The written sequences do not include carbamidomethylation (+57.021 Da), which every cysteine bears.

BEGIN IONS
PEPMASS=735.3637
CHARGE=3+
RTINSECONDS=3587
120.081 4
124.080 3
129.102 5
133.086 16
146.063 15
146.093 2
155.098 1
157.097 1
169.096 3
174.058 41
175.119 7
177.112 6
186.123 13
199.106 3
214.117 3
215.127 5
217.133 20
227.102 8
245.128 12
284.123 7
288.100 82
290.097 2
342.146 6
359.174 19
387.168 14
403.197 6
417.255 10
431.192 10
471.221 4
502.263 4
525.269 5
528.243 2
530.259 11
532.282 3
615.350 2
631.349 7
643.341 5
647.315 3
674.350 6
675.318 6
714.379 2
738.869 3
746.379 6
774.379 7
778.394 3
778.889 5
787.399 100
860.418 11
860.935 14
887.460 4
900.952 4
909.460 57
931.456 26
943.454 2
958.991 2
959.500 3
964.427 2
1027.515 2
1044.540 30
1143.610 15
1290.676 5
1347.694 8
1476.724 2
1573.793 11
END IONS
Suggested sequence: [Acetyl]-MNVPFPEGFVIANDVDNKR
Match confidence: high
Next best: -
Modified residues: acetylation on the N-terminus
Formula: C98H150N26O30S
Monoisotopic mass: 2203.0732 Da
Share of listed intensity explained: 87%
Bonds covered: 17 of 18
Protein: RNA cytosine C(5)-methyltransferase NSUN2 (NSUN2, Q08J23)
Species: Homo sapiens
Measured neutral mass: 2203.069 Da
Stretches of unproven order: N17-K18
Fragment annotation: 120.081 (immonium F) | 146.063 (a_1) | 174.058 (b_1) | 175.119 (y_1) | 186.123 (internal NV-CO) | 199.106 (internal PE-CO) | 214.117 (internal NV) | 217.133 (internal PF-CO) | 227.102 (internal PE) | 245.128 (internal PF) | 284.123 (internal PEG) | 288.100 (b_2) | 359.174 (a_3) | 387.168 (b_3) | 417.255 (y_3) | 431.192 (internal FPEG) | 471.221 (internal PFPE) | 528.243 (internal PFPEG) | 530.259 (internal PEGFV) | 532.282 (y_4) | 631.349 (y_5) | 643.341 (internal PEGFVI) | 674.350 (y_12²⁺) | 738.869 (y_13²⁺) | 746.379 (y_6) | 778.394 (y_14-H2O²⁺) | 778.889 (y_14-NH3²⁺) | 787.399 (y_14²⁺) | 860.418 (y_7) | 860.935 (y_15²⁺) | 900.952 (y_16-NH3²⁺) | 909.460 (y_16²⁺) | 931.456 (y_8) | 958.991 (y_17²⁺) | 959.500 (y_17²⁺ isotope) | 1027.515 (y_9-NH3) | 1044.540 (y_9) | 1143.610 (y_10) | 1290.676 (y_11) | 1347.694 (y_12) | 1476.724 (y_13) | 1573.793 (y_14)

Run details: Sampled organism(s): Homo sapiens. Note that fragmentation was by HCD.